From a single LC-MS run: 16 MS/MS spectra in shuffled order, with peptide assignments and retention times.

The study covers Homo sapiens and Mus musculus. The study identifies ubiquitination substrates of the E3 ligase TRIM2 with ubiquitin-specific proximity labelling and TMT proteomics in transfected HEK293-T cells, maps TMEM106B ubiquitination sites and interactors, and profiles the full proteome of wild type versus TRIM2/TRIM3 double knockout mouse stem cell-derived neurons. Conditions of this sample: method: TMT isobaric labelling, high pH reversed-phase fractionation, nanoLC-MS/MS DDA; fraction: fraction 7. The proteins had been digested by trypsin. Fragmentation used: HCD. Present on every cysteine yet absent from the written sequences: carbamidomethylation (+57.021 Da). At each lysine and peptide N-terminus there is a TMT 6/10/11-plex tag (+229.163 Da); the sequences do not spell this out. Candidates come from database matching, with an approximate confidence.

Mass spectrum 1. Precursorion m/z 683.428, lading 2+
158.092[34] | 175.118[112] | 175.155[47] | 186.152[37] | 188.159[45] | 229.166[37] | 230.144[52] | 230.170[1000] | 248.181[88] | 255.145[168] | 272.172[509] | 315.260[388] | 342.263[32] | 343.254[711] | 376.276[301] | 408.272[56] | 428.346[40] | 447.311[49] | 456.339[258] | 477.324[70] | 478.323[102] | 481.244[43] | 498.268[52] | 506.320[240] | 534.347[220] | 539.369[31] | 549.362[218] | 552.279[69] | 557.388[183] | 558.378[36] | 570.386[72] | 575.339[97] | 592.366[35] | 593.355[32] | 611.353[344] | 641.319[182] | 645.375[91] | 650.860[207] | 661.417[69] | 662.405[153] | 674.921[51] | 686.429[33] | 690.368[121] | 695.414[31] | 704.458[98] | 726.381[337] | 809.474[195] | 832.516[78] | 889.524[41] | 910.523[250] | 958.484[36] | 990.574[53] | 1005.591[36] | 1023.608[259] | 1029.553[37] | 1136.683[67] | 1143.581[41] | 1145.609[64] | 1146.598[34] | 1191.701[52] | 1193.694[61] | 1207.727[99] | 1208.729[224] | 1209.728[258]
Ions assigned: 230.170 intact tag, 315.260 a1, 343.254 b1, 376.276 y1, 428.346 a2, 456.339 b2, 477.324 y2, 534.347 y3, 557.388 b3, 645.375 y4-NH3, 662.405 y4, 674.921 parent-NH3^2, 704.458 b4, 809.474 y5, 832.516 b5, 910.523 y6, 1005.591 y7-H2O, 1023.608 y7
Ranked matches:
1) ILTFQGTK (prob. 99%)
RT: 66.0 min

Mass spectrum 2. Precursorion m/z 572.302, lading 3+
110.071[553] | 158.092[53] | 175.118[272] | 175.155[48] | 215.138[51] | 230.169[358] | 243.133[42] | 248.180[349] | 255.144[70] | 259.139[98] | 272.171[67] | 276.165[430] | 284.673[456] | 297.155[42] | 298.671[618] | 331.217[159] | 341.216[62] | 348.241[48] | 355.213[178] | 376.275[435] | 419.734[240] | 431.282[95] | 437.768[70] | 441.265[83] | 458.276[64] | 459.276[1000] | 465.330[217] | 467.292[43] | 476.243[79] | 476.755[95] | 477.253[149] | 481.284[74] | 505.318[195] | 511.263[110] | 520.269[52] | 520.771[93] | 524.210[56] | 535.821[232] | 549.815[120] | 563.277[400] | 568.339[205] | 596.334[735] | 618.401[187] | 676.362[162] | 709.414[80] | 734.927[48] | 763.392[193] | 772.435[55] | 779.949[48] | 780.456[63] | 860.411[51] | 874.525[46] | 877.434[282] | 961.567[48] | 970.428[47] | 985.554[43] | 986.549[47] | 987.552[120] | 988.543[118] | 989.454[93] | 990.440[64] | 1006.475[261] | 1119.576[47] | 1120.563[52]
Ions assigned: 110.071 imm(H), 158.092 y1-NH3, 175.118 y1, 215.138 internal LE-CO, 230.169 intact tag, 243.133 internal LE, 259.139 y2-NH3, 276.165 y2, 298.671 b3^2, 331.217 b1, 355.213 b4^2, 419.734 b5^2, 431.282 a2, 441.265 b2-H2O, 459.276 b2, 476.243 y4, 476.755 b6^2, 511.263 b7-H2O^2, 520.269 b7^2, 563.277 y5, 568.339 a3, 596.334 b3, 676.362 y6, 709.414 b4, 763.392 y7, 860.411 y8-NH3, 877.434 y8, 989.454 y9-NH3, 1006.475 y9
Ranked matches:
1) TQHLENSLSAETR (prob. 99%)
RT: 32.3 min

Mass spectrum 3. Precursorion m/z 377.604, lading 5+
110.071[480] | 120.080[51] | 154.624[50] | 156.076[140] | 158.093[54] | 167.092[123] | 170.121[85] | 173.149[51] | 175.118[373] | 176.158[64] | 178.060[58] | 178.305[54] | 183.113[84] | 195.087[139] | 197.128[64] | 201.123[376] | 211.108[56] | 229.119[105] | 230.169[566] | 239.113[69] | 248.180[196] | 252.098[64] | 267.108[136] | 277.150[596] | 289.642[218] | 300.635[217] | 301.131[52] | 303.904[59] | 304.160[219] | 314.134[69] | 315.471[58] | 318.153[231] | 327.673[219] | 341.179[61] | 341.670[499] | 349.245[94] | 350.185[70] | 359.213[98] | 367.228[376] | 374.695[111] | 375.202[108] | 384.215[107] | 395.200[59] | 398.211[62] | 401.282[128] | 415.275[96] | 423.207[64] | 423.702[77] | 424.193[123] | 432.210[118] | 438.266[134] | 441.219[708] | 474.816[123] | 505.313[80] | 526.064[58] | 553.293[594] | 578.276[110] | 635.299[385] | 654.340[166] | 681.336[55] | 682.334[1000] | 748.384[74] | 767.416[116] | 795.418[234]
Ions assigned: 110.071 imm(H), 158.093 y1-NH3, 167.092 internal GH-CO, 175.118 y1, 195.087 internal GH, 201.123 internal LD-CO, 229.119 internal LD, 230.169 intact tag, 239.113 internal HE-CO, 267.108 internal HE, 277.150 b3^2, 289.642 y4^2, 304.160 y2, 318.153 y5^2, 341.670 b4^2, 367.228 b1, 374.695 y6^2, 398.211 b5^2, 423.207 y3-H2O, 424.193 y3-NH3, 432.210 y7^2, 438.266 b2, 441.219 y3, 553.293 b3, 578.276 y4, 635.299 y5, 654.340 a4, 682.334 b4, 748.384 y6, 795.418 b5
Ranked matches:
1) HADEILLDLGHHER (prob. 99%)
RT: 51.2 min

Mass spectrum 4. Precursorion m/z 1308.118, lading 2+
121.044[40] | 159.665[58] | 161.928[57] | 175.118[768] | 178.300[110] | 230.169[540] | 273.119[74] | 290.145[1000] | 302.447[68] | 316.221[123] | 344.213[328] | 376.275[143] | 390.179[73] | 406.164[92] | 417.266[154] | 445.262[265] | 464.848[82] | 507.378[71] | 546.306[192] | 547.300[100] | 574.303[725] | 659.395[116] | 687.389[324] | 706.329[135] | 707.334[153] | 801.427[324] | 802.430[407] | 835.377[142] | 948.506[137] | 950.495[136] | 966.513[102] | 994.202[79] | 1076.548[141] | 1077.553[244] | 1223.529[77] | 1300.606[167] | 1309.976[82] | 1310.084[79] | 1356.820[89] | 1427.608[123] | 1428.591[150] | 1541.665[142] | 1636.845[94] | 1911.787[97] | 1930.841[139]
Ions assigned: 175.118 y1, 230.169 intact tag, 273.119 y2-NH3, 290.145 y2, 316.221 a1, 344.213 b1, 390.179 internal NFQ, 417.266 a2, 445.262 b2, 546.306 a3, 574.303 b3, 659.395 a4, 687.389 b4, 706.329 y6, 801.427 b5, 835.377 y7, 948.506 b6, 1076.548 b7
Ranked matches:
1) NTEINFQLGEEFEETSIDDR (prob. 99%)
RT: 84.7 min

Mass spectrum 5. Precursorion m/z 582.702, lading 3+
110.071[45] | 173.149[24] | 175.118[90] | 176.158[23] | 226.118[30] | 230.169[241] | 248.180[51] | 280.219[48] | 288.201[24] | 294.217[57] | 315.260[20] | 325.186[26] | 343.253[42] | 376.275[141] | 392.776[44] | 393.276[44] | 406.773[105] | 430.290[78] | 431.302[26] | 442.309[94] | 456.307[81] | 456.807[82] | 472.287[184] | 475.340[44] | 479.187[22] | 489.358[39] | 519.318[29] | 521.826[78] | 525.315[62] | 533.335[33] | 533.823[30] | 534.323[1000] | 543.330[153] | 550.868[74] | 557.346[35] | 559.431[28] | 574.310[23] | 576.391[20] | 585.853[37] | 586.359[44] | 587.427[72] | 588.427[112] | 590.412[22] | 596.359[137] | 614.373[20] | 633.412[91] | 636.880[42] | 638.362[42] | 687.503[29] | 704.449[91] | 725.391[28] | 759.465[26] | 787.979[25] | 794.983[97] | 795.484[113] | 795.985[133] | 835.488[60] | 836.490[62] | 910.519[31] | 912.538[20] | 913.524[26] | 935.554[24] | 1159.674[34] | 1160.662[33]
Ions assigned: 230.169 intact tag, 294.217 b1^2, 325.186 internal PQV, 376.275 y1, 406.773 b3^2, 456.307 b4^2, 456.807 b4^2+i, 475.340 y2, 521.826 b5^2, 557.346 b6^2, 559.431 a1, 576.391 y3, 585.853 b7^2, 586.359 b7^2+i, 587.427 b1, 633.412 y4, 704.449 y5, 835.488 y6, 836.490 y6+i, 1159.674 y9
Ranked matches:
1) KPQVMAGTVK (prob. 99%)
RT: 44.2 min

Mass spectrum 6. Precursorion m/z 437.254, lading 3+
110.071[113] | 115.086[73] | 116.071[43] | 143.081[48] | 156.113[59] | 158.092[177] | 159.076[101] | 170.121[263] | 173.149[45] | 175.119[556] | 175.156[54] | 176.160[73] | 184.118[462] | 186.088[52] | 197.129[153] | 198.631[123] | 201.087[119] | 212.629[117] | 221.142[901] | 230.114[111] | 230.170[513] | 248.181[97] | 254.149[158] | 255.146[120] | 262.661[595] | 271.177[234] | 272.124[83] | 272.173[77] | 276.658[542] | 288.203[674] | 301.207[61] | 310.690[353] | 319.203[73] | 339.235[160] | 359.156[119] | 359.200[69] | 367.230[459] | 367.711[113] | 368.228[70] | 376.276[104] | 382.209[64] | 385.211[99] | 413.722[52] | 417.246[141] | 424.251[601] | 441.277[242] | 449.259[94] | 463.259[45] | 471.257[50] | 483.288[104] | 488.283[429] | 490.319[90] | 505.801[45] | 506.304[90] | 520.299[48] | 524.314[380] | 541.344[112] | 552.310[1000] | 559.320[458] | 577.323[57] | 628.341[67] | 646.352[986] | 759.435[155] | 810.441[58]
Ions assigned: 158.092 y1-NH3, 175.119 y1, 230.170 intact tag, 255.146 y2-NH3, 262.661 y5-NH3^2, 271.177 y5^2, 272.124 internal DGV, 272.173 y2, 368.228 y3-NH3, 385.211 b6^2, 413.722 b7^2, 463.259 b8^2, 483.288 b3-NH3, 524.314 y5-NH3, 541.344 y5, 559.320 b10-H2O^2, 810.441 y8
Ranked matches:
1) GGRPGDGVLPR (prob. 95%)
Likely co-fragmented peptide: HGQISAAELR/3 at m/z 437.58, with 288.203 y2, 417.246 y3, 424.251 b2, 488.283 y4, 552.310 b3, 646.352 y6, 759.435 y7
RT: 26.7 min

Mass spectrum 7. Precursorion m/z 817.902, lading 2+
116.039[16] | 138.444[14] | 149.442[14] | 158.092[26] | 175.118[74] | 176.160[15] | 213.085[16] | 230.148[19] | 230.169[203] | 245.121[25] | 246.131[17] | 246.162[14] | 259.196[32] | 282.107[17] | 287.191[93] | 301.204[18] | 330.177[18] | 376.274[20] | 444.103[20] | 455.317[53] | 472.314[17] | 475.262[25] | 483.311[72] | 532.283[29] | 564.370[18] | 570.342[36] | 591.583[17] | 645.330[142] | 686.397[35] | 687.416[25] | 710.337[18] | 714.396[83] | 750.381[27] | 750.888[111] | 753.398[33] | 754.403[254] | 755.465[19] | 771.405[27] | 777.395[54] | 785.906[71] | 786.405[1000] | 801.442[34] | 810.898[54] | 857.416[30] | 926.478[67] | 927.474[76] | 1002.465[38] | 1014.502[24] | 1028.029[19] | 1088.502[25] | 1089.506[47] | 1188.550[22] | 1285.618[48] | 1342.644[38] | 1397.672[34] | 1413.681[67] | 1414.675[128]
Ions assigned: 158.092 y1-NH3, 175.118 y1, 230.169 intact tag, 245.121 y2-NH3, 259.196 a1, 287.191 b1, 455.317 a3, 475.262 y4, 483.311 b3, 570.342 b4, 645.330 y6-CH4SO, 686.397 a6, 714.396 b6, 785.906 parent-CH4SO^2, 926.478 b8, 927.474 b8+i
Ranked matches:
1) GPVSGSPDSM[+15.9949]NVSR (prob. 99%)
RT: 22.8 min

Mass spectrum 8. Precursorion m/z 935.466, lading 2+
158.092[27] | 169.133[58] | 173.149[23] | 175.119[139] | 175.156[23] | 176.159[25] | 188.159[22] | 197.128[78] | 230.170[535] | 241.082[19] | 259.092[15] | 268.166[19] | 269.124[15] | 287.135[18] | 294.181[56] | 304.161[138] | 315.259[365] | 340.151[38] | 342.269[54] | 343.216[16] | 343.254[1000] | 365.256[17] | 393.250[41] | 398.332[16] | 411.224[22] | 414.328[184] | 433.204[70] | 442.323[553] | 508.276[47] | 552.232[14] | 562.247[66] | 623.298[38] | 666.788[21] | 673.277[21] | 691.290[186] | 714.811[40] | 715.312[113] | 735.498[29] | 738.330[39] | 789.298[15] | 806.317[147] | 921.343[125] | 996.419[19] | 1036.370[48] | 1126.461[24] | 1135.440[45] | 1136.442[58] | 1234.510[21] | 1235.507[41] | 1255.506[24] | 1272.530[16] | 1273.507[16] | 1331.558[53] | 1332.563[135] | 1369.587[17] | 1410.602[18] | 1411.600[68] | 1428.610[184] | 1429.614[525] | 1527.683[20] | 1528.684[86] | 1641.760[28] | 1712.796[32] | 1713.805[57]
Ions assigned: 158.092 y1-NH3, 169.133 internal VP-CO, 175.119 y1, 197.128 internal VP, 230.170 intact tag, 241.082 internal EE-H2O, 259.092 internal EE, 287.135 y2-NH3, 294.181 internal VPP, 304.161 y2, 315.259 a1, 343.254 b1, 393.250 internal VPPV, 411.224 internal PVVD, 414.328 a2, 433.204 y3, 442.323 b2, 508.276 internal PPVVD, 562.247 y4, 673.277 y5-H2O, 691.290 y5, 714.811 y12^2, 735.498 b5, 806.317 y6, 921.343 y7, 1036.370 y8, 1135.440 y9, 1136.442 y9+i, 1234.510 y10, 1331.558 y11, 1410.602 y12-H2O, 1428.610 y12, 1527.683 y13
Ranked matches:
1) LVPPVVDDDEEEER (prob. 99%)
RT: 61.1 min

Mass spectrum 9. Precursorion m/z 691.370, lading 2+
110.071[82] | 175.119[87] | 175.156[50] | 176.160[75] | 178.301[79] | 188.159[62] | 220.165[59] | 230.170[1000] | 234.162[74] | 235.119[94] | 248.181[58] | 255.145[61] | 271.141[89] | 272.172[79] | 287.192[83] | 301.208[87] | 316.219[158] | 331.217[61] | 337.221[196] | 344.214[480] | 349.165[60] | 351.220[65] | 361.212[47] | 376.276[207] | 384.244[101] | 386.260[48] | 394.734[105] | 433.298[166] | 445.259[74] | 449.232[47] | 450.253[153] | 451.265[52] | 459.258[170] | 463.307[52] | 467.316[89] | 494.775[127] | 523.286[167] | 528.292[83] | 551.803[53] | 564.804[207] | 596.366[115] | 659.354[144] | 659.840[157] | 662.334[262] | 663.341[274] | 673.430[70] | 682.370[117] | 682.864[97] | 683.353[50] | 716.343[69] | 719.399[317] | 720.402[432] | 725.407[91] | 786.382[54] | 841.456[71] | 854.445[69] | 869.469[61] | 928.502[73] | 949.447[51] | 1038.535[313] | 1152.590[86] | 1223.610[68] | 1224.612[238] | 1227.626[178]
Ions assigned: 230.170 intact tag, 316.219 a1, 344.214 b1, 376.276 y1, 433.298 y2, 528.292 b3, 596.366 y3, 682.370 parent-H2O^2, 682.864 parent-NH3^2, 725.407 y4, 786.382 b5, 854.445 y5, 949.447 b6, 1038.535 y7
Ranked matches:
1) NPSEEYGK (prob. 99%)
RT: 28.2 min

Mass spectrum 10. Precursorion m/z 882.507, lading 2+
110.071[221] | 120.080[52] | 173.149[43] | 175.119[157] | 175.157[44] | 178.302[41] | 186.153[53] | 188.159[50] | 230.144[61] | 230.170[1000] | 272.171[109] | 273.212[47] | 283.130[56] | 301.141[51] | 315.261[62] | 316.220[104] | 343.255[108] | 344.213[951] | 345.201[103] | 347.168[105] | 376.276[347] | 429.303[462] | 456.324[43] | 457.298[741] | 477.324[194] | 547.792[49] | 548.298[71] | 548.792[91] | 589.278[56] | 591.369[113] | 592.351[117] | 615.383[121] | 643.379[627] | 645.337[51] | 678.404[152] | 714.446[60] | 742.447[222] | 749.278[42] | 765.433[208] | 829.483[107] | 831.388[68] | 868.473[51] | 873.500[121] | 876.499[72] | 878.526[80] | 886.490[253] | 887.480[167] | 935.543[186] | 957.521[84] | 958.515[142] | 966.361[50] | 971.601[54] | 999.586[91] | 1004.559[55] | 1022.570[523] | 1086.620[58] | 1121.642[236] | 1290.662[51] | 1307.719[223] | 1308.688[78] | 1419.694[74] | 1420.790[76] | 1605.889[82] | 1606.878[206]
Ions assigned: 230.170 intact tag, 316.220 a1, 344.213 b1, 376.276 y1, 429.303 a2, 457.298 b2, 477.324 y2, 591.369 y3, 615.383 a3, 643.379 b3, 678.404 y4, 742.447 b4, 765.433 y5, 829.483 b5, 873.500 parent-H2O^2, 878.526 y6, 886.490 b6, 935.543 y7, 999.586 b7, 1004.559 y8-H2O, 1022.570 y8, 1086.620 b8, 1121.642 y9, 1307.719 y10, 1420.790 y11
Ranked matches:
1) NIWVSGLSSNTK (prob. 99%)
RT: 67.9 min

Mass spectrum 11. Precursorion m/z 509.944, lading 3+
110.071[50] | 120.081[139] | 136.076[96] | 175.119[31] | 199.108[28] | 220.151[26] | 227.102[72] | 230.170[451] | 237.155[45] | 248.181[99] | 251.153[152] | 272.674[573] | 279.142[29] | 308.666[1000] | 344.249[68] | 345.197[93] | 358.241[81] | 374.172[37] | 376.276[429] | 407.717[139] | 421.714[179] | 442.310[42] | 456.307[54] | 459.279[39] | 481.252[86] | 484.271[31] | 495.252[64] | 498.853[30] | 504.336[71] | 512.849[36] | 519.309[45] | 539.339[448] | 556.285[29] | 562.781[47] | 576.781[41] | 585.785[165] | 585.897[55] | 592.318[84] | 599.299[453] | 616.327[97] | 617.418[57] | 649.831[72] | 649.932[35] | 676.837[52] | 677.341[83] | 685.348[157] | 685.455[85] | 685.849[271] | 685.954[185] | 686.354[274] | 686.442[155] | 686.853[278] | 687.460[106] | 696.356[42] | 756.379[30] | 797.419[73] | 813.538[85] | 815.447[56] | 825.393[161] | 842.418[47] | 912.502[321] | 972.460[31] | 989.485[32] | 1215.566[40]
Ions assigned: 120.081 imm(F), 136.076 imm(Y), 199.108 internal PE-CO, 227.102 internal PE, 230.170 intact tag, 251.153 b2^2, 308.666 b3^2, 345.197 b1, 374.172 internal PEF, 376.276 y1, 421.714 b5^2, 484.271 b2-NH3, 495.252 b6^2, 539.339 y2, 576.781 b7^2, 592.318 y7^2, 599.299 b3-NH3, 616.327 b3, 696.356 b4-NH3, 815.447 y4, 825.393 b5-NH3, 842.418 b5, 912.502 y5, 972.460 b6-NH3, 989.485 b6
Ranked matches:
1) DRDPEFYK (prob. 99%)
RT: 38.5 min

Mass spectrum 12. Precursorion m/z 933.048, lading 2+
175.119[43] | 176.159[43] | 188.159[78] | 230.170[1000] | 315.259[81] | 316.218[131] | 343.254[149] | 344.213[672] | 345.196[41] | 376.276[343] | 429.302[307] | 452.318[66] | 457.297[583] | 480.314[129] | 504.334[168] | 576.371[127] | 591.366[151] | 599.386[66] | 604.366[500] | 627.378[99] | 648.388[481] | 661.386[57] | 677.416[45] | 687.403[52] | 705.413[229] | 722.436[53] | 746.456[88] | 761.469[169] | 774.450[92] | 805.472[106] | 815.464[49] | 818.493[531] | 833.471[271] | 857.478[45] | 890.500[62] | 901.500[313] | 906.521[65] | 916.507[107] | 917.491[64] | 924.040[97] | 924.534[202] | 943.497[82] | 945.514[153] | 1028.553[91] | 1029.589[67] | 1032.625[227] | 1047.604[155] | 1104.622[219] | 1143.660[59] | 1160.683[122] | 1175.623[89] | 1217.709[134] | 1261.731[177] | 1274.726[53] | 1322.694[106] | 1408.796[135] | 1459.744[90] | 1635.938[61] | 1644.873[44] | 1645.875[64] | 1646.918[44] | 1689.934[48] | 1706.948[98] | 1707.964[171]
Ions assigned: 230.170 intact tag, 316.218 a1, 344.213 b1, 376.276 y1, 429.302 a2, 457.297 b2, 504.334 y2, 576.371 a3, 591.366 y3, 604.366 b3, 648.388 y4, 677.416 a4, 687.403 b4-H2O, 705.413 b4, 761.469 y5, 805.472 a5, 815.464 b5-H2O, 818.493 y6, 833.471 b5, 916.507 b6-H2O, 917.491 b6-NH3, 924.040 parent-H2O^2, 924.534 parent-NH3^2, 1029.589 b7-H2O, 1032.625 y8, 1047.604 b7, 1104.622 b8, 1143.660 y9-NH3, 1160.683 y9, 1217.709 b9, 1261.731 y10, 1274.726 b10, 1408.796 y11
Ranked matches:
1) NLFTQTLGLGSQK (prob. 99%)
RT: 84.8 min

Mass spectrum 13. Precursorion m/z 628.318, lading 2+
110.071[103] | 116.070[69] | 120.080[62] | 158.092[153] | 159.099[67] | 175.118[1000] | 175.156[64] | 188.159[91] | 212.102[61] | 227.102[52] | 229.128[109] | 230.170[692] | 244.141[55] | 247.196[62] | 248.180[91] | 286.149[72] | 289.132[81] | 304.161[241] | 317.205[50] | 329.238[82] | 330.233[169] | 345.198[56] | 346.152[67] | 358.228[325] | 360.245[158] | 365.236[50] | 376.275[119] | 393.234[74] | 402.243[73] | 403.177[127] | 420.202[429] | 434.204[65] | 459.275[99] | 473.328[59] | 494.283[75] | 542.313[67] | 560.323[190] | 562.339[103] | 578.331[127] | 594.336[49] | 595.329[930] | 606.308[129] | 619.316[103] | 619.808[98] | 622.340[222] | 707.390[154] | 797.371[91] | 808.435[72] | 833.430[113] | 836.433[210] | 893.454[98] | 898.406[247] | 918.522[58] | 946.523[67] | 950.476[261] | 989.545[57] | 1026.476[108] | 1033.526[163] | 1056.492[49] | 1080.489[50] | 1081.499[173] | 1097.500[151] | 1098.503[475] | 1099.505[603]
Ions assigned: 120.080 imm(F), 158.092 y1-NH3, 175.118 y1, 230.170 intact tag, 289.132 y2-NH3, 330.233 a1, 346.152 y3-NH3, 358.228 b1, 403.177 y4-NH3, 420.202 y4, 459.275 b2, 542.313 b3-H2O, 560.323 b3, 619.316 parent-H2O^2, 619.808 parent-NH3^2, 707.390 b4, 808.435 a5, 836.433 b5, 893.454 b6, 898.406 y8, 950.476 b7
Ranked matches:
1) QTTFEGGMR (prob. 99%)
RT: 32.0 min

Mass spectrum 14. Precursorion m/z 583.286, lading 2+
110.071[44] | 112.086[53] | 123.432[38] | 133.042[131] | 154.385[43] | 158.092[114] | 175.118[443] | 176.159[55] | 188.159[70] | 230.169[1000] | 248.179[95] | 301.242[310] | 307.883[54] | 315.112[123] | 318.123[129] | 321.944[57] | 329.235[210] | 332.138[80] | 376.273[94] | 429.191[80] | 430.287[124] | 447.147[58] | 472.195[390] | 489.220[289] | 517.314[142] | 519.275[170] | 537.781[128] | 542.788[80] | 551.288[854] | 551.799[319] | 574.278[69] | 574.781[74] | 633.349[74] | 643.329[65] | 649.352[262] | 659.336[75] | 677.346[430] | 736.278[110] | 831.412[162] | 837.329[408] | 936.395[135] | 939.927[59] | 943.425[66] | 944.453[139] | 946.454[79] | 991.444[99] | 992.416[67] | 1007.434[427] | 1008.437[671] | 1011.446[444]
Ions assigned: 112.086 imm(R-NH3), 133.042 imm(C(cam)), 158.092 y1-NH3, 175.118 y1, 230.169 intact tag, 301.242 a1, 315.112 internal CPG, 318.123 y2-NH3, 329.235 b1, 430.287 b2, 472.195 y4-NH3, 489.220 y4, 517.314 b3, 574.278 parent-H2O^2, 574.781 parent-H2O^2+i, 649.352 a4, 659.336 b4-H2O, 677.346 b4, 736.278 y6, 831.412 b6, 837.329 y7, 991.444 b7
Ranked matches:
1) VTSCPGCR (prob. 99%)
RT: 18.8 min

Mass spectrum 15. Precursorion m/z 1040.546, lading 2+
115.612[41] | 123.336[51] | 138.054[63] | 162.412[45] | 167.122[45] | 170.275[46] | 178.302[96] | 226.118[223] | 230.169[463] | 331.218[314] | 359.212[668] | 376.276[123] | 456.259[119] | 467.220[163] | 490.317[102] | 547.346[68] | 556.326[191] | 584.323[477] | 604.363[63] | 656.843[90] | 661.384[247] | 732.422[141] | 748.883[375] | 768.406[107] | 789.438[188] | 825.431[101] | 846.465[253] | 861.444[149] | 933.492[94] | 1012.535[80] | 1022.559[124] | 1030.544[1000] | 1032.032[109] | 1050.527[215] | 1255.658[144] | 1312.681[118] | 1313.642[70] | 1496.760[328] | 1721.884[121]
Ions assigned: 226.118 internal PQ, 230.169 intact tag, 331.218 a1, 359.212 b1, 376.276 y1, 456.259 b2, 490.317 y3, 547.346 y4, 556.326 a3, 584.323 b3, 604.363 y5, 656.843 y14^2, 661.384 y6, 732.422 y7, 748.883 y16^2, 768.406 b5, 789.438 y8, 825.431 b6, 846.465 y9, 861.444 y18^2, 933.492 y10, 1012.535 y11-H2O, 1030.544 y11, 1032.032 parent-NH3^2, 1050.527 b8, 1255.658 y13, 1312.681 y14, 1496.760 y16, 1721.884 y18
Ranked matches:
1) EPQPSGPQPSGGAGGGGGK (prob. 99%)
RT: 24.5 min

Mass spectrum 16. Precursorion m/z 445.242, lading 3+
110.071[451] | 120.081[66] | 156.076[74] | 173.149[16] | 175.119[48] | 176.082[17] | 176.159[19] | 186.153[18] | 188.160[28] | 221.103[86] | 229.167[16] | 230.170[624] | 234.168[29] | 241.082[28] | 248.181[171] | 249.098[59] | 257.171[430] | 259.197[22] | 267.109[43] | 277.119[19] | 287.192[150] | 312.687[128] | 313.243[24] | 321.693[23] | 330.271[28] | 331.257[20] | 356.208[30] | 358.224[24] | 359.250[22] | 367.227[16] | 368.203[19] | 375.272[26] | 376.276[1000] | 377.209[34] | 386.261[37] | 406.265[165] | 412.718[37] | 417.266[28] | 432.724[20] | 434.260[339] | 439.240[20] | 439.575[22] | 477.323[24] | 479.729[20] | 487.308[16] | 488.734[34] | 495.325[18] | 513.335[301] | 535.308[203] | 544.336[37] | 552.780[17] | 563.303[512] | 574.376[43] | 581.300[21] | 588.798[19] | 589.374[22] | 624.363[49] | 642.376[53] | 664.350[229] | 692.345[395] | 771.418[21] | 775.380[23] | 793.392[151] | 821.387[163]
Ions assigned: 110.071 imm(H), 120.081 imm(F), 230.170 intact tag, 249.098 internal EH-H2O, 257.171 y2^2, 259.197 a1, 267.109 internal EH, 277.119 internal FE, 287.192 b1, 312.687 y3-H2O^2, 321.693 y3^2, 359.250 y1-NH3, 376.276 y1, 377.209 y4-H2O^2, 406.265 a2, 434.260 b2, 439.240 parent-H2O^3, 439.575 parent-H2O^3+i, 479.729 b6^2, 495.325 y2-H2O, 513.335 y2, 535.308 a3, 563.303 b3, 624.363 y3-H2O, 642.376 y3, 664.350 a4, 692.345 b4, 771.418 y4, 793.392 a5, 821.387 b5
Ranked matches:
1) GFEEEHK (prob. 99%)
RT: 26.2 min